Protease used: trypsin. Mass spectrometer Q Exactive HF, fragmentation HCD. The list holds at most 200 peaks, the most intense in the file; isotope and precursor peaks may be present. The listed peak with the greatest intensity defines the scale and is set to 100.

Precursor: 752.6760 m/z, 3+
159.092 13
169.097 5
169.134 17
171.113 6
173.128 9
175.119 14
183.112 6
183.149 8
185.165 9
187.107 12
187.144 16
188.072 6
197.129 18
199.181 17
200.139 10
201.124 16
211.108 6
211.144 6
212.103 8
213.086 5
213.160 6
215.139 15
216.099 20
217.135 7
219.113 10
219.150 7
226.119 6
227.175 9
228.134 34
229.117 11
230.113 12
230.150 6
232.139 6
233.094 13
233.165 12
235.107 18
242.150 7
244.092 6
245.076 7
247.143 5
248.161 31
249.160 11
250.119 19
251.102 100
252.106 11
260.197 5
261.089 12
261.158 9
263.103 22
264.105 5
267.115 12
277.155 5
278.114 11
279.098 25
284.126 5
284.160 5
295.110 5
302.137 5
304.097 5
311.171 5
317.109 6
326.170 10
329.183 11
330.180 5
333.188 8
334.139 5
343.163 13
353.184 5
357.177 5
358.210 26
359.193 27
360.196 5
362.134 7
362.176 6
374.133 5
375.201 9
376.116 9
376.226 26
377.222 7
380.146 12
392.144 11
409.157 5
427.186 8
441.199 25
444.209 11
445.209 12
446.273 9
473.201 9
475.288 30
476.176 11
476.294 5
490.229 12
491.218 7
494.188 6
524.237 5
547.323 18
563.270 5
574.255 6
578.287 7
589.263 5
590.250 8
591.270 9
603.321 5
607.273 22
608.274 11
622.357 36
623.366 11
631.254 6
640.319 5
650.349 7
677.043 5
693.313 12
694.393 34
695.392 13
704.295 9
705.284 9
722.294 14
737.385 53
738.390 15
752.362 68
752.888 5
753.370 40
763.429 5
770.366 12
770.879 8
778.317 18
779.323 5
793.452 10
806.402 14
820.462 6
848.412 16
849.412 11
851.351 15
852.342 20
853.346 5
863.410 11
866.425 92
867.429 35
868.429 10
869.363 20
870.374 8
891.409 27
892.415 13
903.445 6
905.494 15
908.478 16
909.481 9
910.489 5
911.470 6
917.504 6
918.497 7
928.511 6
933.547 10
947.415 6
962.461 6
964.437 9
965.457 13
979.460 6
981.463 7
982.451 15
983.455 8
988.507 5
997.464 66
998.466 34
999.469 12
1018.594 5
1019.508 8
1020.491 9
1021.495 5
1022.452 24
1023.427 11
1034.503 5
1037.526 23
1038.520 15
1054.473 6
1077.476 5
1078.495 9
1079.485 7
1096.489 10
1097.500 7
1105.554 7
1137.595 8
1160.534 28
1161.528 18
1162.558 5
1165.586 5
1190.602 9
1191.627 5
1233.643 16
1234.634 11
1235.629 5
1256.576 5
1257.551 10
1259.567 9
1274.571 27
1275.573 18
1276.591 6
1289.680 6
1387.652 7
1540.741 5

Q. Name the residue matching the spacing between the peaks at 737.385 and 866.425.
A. The separation is 129.040, consistent with glutamate (E) at residue mass 129.043.

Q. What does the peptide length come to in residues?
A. Its length is 18 residues.

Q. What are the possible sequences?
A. DYTNLDFINYMEDFVQTK
Estimated probability: 0.99

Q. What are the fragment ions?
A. 251.10 -> a2, 866.43 -> y7, 997.46 -> y8, 737.39 -> y6, 622.36 -> y5, 867.43 -> y7 M+1, 998.47 -> y8 M+1, 228.13 -> int NL, 248.16 -> y2, 475.29 -> y4, 1160.53 -> y9, 1274.57 -> y10, 359.19 -> y3-NH3, 358.21 -> y3-H2O, 279.10 -> b2, 607.27 -> b5, 263.10 -> int DF, 869.36 -> b7, 216.10 -> int TN, 852.34 -> b7-NH3, 250.12 -> int NY-CO, 235.11 -> int DF-CO, 1275.57 -> y10 M+1, 1161.53 -> y9 M+1, 201.12 -> int LD-CO, 848.41 -> y7-H2O, 982.45 -> b8, 738.39 -> y6 M+1, 851.35 -> b7-H2O, 722.29 -> b6, 343.16 -> int NLD, 267.12 -> int YM-CO, 233.17 -> int FI-CO, 230.11 -> int QT, 490.23 -> y8-H2O^2, 999.47 -> y8 M+2, 380.15 -> b3, 261.09 -> b2-H2O, 849.41 -> y7-H2O M+1, 444.21 -> int TNLD, 392.14 -> int EDF, 252.11 -> a2 M+1, 229.12 -> int LD, 329.18 -> int TNL, 476.18 -> b4-H2O, 623.37 -> y5 M+1, 608.27 -> b5 M+1, 278.11 -> int NY, 200.14 -> int NL-CO, 1257.55 -> y10-NH3, 868.43 -> y7 M+2, 1096.49 -> b9, 704.30 -> b6-H2O, 375.20 -> int FIN, 1078.50 -> b9-H2O, 964.44 -> b8-H2O, 1259.57 -> b10, 376.12 -> int MED, 261.16 -> int FI, 983.46 -> b8 M+1, 212.10 -> int QT-H2O, 590.25 -> b5-NH3, 870.37 -> b7 M+1, 362.13 -> b3-H2O, 245.08 -> int ED, 1387.65 -> y11, 1097.50 -> b9 M+1, 219.15 -> int FV-CO, 230.15 -> y2-H2O, 494.19 -> b4, 979.46 -> y8-H2O, 374.13 -> int EDF-H2O, 409.16 -> int NYM, 853.35 -> b7-NH3 M+1, 295.11 -> int YM, 589.26 -> b5-H2O, 1256.58 -> y10-H2O, 311.17 -> int TNL-H2O, 360.20 -> y3-NH3 M+1, 476.29 -> y4 M+1, 264.11 -> int DF M+1, 247.14 -> int FV

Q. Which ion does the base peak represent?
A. m/z 251.102 represents a2, namely the first 2 residues (DY), charge 1+, minus CO.

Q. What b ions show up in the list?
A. b2, b3, b4, b5, b6, b7, b8, b9 and b10.

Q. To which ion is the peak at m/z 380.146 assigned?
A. m/z 380.146 is b3: the first 3 residues (DYT), charge 1+.

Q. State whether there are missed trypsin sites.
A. Zero.